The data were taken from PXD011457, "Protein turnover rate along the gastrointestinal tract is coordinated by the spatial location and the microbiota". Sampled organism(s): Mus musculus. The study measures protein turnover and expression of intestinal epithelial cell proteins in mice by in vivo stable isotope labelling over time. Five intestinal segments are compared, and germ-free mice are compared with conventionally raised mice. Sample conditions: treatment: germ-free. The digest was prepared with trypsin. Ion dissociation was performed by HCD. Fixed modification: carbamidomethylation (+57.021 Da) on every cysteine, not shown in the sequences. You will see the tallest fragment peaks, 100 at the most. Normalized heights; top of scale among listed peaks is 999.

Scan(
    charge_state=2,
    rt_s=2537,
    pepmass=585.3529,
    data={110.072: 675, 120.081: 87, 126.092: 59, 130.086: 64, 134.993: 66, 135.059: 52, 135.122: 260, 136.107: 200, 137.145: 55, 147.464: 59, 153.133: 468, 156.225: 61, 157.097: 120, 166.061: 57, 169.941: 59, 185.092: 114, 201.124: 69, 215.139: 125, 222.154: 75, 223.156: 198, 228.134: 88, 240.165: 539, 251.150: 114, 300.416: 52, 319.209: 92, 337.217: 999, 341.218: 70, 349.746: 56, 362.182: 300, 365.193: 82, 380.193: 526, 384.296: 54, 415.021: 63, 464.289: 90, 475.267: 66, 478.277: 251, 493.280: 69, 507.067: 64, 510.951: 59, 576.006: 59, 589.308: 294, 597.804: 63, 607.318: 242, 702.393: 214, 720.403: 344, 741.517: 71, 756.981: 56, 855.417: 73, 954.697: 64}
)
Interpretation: ELHINLIPSK(+6)
Estimated probability: 99%
Chemical formula: C47[13C]6H90N14O15 | Theoretical neutral mass: 1168.6911 Da | Precursor error: +0.1 ppm | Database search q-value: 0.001 | Neutral mass: 1168.691 Da
Fragment matches: y1 +K(+6) at 153.13 | y2 +S at 240.17 | y3 +P at 337.22 | y8++ at 464.29 | b3 +ELH at 380.19 | b4 +I at 493.28 | b5 +N at 607.32 | b6 +L at 720.40 | y1-H2O at 135.12 | y1-NH3 at 136.11 | y2-H2O at 222.15 | y3-H2O at 319.21 | b3-H2O at 362.18 | b4-H2O at 475.27 | b5-H2O at 589.31 | b6-H2O at 702.39 | a2 at 215.14 | PS-CO internal at 157.10 | PS internal at 185.09 | LH-CO internal at 223.16 | IN internal at 228.13 | LH internal at 251.15 | INL internal at 341.22 | HIN internal at 365.19 | LHIN internal at 478.28 | imm(H) at 110.07